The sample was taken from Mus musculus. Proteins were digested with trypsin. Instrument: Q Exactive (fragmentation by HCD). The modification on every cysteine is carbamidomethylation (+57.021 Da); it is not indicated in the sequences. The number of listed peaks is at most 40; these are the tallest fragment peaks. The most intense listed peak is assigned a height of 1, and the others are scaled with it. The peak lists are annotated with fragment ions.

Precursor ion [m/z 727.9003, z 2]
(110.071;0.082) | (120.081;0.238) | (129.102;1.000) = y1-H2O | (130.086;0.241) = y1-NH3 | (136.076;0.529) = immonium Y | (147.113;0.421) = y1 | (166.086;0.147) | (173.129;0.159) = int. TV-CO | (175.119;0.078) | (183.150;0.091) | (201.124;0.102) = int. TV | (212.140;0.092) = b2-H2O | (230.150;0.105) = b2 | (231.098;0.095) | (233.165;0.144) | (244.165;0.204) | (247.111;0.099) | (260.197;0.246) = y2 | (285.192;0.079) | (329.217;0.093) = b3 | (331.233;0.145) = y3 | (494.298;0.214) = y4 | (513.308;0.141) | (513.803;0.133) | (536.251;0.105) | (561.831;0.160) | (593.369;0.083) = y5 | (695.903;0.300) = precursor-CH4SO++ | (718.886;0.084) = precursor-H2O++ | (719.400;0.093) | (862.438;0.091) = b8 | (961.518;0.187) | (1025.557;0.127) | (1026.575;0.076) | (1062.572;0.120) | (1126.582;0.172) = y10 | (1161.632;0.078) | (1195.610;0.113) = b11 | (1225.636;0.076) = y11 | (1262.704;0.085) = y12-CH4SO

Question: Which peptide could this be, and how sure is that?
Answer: KTVTAM(ox)DVVYALK
Probability: 99%